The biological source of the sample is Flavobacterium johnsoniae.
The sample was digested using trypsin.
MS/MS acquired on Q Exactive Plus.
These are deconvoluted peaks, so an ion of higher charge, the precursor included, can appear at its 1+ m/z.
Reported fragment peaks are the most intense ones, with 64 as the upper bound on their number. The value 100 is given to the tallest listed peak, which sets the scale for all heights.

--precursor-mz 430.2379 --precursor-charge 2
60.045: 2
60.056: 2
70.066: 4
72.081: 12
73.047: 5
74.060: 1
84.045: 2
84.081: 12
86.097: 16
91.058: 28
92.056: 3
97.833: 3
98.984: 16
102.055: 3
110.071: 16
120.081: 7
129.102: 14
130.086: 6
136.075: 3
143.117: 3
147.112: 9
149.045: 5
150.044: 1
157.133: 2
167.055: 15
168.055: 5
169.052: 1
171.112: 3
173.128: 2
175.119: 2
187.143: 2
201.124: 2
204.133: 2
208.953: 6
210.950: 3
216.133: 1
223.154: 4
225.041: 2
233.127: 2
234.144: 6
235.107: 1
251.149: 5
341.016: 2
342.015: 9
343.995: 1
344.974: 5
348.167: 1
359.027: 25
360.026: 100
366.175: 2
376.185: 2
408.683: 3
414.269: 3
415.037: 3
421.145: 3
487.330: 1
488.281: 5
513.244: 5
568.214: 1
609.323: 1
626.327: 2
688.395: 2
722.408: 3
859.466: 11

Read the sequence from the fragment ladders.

The precursor appears at m/z 430.2379 with charge 2+; its neutral mass is 858.461 Da.

Take water plus a proton (19.018) as the start and read the y series from the C-terminus:
y1 147.112: +128.094 = K
y2 234.144: +87.032 = S
y 609.323: +375.179 = residues not identified by this step
y 722.408: +113.085 = L/I
Step from the last y ion to MH+: 137.06 = H

b series from the N-terminal end, starting value H+ (1.007):
b2 251.149: +250.142 = maybe H + L/I; order not shown
b3 366.175: +115.026 = D
b4 513.244: +147.069 = F
b5 626.327: +113.083 = L/I
Taking water and the last b ion from MH+ leaves 215.13 = maybe K + S; order not shown

Match = HLDFLSK, mass (calc.) = 858.460 Da. Caveat: nothing in these steps tells L from I.

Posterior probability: 99%
Peak assignments: 60.05 = Imm-S | 84.08 = Imm-K-NH3 | 86.10 = Imm-L/I | 110.07 = Imm-H | 120.08 = Imm-F | 129.10 = y1-H2O | 130.09 = y1-NH3 | 147.11 = y1 | 216.13 = y2-H2O | 223.15 = a2 | 234.14 = y2 | 251.15 = b2 | 348.17 = b3-H2O | 366.18 = b3 | 513.24 = b4 | 609.32 = y5 | 626.33 = b5 | 722.41 = y6 | 859.47 = precursor